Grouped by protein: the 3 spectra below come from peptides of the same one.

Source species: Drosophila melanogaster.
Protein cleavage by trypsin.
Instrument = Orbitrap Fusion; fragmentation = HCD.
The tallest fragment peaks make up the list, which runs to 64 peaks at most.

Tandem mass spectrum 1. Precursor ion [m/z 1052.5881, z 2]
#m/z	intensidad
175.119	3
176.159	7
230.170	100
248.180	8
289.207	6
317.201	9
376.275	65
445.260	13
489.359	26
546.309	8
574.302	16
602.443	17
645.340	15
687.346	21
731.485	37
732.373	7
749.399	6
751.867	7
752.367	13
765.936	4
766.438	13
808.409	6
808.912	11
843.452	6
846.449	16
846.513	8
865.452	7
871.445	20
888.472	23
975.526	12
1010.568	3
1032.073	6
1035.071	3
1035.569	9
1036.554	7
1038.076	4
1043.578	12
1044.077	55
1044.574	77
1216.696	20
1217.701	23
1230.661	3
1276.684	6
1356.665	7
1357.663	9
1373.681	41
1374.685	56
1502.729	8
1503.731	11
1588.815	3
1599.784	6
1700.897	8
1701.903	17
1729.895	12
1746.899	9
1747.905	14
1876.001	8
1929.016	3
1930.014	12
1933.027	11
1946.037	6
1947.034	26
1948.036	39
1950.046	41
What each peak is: 376.275 = y1, 489.359 = y2, 602.443 = y3, 731.485 = y4, 846.513 = y5, 1216.696 = y9, 765.936 = y12(2+), 317.201 = b1, 445.260 = b2, 574.302 = b3, 645.340 = b4, 732.373 = b5, 888.472 = b6, 1373.681 = b11, 687.346 = b11(2+), 1502.729 = b12, 751.867 = b12(2+), 808.409 = b13(2+), 871.445 = b6-NH3, 1356.665 = b11-NH3, 289.207 = a1, 546.309 = a3, 1043.578 = prec-H2O(2+), 1044.077 = prec-NH3(2+), 230.170 = whole tag, 808.912 = b13(2+) 13C, 1044.574 = prec-NH3(2+) 13C, 1217.701 = y9 13C, 1357.663 = b11-NH3 13C, 1374.685 = b11 13C, 1503.731 = b12 13C
Sequences that fit: {"[TMT6plex]-SQEASRPSSVDELLK[TMT6plex]": "confident, 99%"}

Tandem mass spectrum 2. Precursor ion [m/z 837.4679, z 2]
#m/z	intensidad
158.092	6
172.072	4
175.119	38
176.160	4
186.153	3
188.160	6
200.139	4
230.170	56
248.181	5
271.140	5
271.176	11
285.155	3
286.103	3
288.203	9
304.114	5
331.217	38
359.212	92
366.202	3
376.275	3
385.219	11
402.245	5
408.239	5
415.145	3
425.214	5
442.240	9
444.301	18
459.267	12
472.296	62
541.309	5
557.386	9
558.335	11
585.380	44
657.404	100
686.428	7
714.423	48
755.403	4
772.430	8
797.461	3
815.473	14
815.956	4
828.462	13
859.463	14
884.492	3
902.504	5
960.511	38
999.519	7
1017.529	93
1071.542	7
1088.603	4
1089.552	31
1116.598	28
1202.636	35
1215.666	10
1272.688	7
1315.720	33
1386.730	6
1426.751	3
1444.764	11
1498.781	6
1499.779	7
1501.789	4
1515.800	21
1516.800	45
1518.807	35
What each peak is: 175.119 = y1, 288.203 = y2, 402.245 = y3, 459.267 = y4, 558.335 = y5, 657.404 = y6, 772.430 = y7, 859.463 = y8, 960.511 = y9, 1089.552 = y10, 1202.636 = y11, 1315.720 = y12, 359.212 = b1, 472.296 = b2, 585.380 = b3, 714.423 = b4, 815.473 = b5, 902.504 = b6, 1017.529 = b7, 1116.598 = b8, 1215.666 = b9, 1272.688 = b10, 1386.730 = b11, 158.092 = y1-NH3, 271.176 = y2-NH3, 385.219 = y3-NH3, 442.240 = y4-NH3, 541.309 = y5-NH3, 755.403 = y7-NH3, 1071.542 = y10-H2O, 797.461 = b5-H2O, 884.492 = b6-H2O, 999.519 = b7-H2O, 331.217 = a1, 444.301 = a2, 557.386 = a3, 686.428 = a4, 1088.603 = a8, 828.462 = prec-H2O(2+), 172.072 = GN internal, 271.140 = VGN internal, 285.155 = GNI internal, 286.103 = TSD-H2O internal, 304.114 = TSD internal, 230.170 = whole tag
Sequences that fit: {"[TMT6plex]-ELLETSDVVGNIR": "confident, 99%"}

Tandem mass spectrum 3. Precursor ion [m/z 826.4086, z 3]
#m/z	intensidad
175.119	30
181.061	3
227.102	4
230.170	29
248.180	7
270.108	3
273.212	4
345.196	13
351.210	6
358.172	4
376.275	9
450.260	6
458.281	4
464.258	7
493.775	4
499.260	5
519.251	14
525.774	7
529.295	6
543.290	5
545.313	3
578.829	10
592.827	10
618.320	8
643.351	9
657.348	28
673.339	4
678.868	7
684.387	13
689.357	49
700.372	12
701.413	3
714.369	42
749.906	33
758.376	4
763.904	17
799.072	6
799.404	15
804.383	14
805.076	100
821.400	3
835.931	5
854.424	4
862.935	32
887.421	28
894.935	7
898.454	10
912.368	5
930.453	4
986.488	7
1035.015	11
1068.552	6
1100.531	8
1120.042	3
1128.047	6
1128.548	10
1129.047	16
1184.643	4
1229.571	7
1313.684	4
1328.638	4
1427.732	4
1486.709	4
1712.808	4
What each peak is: 175.119 = y1, 519.251 = y5, 618.320 = y6, 689.357 = y7, 804.383 = y8, 345.196 = b1, 458.281 = b2, 545.313 = b3, 701.413 = b4, 351.210 = b4(2+), 464.258 = b6(2+), 543.290 = b8(2+), 1184.643 = b9, 592.827 = b9(2+), 1313.684 = b10, 657.348 = b10(2+), 1427.732 = b11, 714.369 = b11(2+), 763.904 = b12(2+), 894.935 = b14(2+), 930.453 = b15(2+), 358.172 = y3-NH3, 887.421 = y9-CH4SO, 986.488 = y10-CH4SO, 1100.531 = y11-CH4SO, 1229.571 = y12-CH4SO, 1328.638 = y13-CH4SO, 1486.709 = y15-CH4SO, 1712.808 = y17-CH4SO, 684.387 = b4-NH3, 499.260 = b7-NH3(2+), 1068.552 = b8-NH3, 805.076 = prec-CH4SO(3+), 227.102 = PE internal, 230.170 = whole tag
Sequences that fit: {"[TMT6plex]-DISRPESAVENVM[Oxidation]DAVGSAER": "confident, 99%"}

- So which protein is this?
  Microtubule-associated protein futsch (futsch, Q9W596).